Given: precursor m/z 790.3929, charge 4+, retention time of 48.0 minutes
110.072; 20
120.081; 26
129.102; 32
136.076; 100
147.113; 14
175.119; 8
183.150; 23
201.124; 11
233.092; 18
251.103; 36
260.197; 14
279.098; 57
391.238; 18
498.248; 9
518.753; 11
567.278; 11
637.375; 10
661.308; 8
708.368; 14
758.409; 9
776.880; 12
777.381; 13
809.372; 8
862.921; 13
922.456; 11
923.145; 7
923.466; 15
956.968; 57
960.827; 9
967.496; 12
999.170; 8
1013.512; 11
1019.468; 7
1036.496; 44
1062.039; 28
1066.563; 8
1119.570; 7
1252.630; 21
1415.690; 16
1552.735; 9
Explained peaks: y1 = 147.113, y2 = 260.197, y3 = 391.238, y5 = 637.375, y8 = 967.496, y9 = 1066.563, y11 = 1252.630, y12 = 1415.690, y13++ = 776.880, y17++ = 956.968, y18++ = 1013.512, y19++ = 1062.039, y19+++ = 708.368, y26+++ = 960.827, y27+++ = 999.170, b2 = 279.098, b7 = 809.372, b8 = 922.456, b9 = 1036.496, b9++ = 518.753, b10++ = 567.278, y1-H2O = 129.102, b9-NH3 = 1019.468, a2 = 251.103, int. LS = 201.124, immonium H = 110.072, immonium F = 120.081, immonium Y = 136.076, y13++ isotope = 777.381
Matches:
1. YDLSDKSINPLGGFVHYGEVTNDFVMLK, 0.99
Mods: none; Chemical formula: C144H216N34O44S; Calculated mass: 3157.5430 Da; Protein: Large ribosomal subunit protein uL3 (RPL3, P39023); Protein positions: 307-334; Organism: Homo sapiens; Precursor neutral mass: 3157.542 Da; Stretches of unproven order: L3-S7, G12-V15, G18-E19, T21-D23, F24-V25

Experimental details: The sample analysed here came from Homo sapiens. Sample details: strain: HUVEC; material: endothelial cell lysate immunoprecipitate; treatment: untreated; time: 0 min; method: nanoLC-MS/MS Q Exactive, label-free DDA. For these spectra the fragmentation method was HCD.